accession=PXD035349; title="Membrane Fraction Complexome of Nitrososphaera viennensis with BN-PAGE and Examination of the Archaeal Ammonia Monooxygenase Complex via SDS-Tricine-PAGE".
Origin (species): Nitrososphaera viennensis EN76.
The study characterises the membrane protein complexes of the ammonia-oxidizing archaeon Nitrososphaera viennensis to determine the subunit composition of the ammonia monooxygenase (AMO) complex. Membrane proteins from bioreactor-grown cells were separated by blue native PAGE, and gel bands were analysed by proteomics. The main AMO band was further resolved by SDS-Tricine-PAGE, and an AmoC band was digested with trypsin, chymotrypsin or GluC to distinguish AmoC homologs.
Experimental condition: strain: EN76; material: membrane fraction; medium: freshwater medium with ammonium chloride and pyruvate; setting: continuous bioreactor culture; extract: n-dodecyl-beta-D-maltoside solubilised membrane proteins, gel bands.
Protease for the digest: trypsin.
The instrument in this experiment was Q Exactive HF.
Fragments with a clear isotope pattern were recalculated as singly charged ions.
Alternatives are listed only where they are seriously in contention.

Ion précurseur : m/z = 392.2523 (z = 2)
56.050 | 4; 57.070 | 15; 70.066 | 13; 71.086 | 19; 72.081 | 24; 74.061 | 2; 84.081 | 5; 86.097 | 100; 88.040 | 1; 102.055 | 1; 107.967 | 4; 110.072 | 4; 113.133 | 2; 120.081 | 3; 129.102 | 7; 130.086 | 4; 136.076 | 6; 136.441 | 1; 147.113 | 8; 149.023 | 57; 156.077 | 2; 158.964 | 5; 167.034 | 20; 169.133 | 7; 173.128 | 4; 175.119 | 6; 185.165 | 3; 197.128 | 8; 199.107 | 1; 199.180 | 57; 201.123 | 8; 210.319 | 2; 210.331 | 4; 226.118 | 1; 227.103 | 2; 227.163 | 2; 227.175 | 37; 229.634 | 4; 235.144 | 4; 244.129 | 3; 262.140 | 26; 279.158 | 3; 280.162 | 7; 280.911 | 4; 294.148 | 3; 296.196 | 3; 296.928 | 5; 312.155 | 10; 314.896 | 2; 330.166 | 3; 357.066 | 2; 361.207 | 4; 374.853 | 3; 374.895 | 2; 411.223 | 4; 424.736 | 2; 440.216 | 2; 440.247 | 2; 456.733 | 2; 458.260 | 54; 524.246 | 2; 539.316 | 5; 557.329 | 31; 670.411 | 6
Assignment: LLVPVDK
ID confidence: confident
Mods: none
Calculated monoisotopic mass: 782.4902 Da
Precursor error: -0.2 ppm
Matched intensity: 65%
Backbone bonds with an ion: 6 of 6
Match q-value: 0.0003
Species: Nitrososphaera viennensis
Neutral mass: 782.490 Da
Peak assignments:
imm. P	70.066
imm. V	72.081
imm. K-NH3	84.081
imm. L/I	86.097
imm. D	88.040
y1-H2O	129.102
y1-NH3	130.086
y1	147.113
internal VP-CO	169.133
internal VP	197.128
a2	199.180
b2	227.175
y4^2	229.634
y2-H2O	244.129
y2	262.140
internal VPV	296.196
internal PVD	312.155
y3	361.207
internal VPVD	411.223
y4-H2O	440.247
y4	458.260
y5-H2O	539.316
y5	557.329
y6	670.411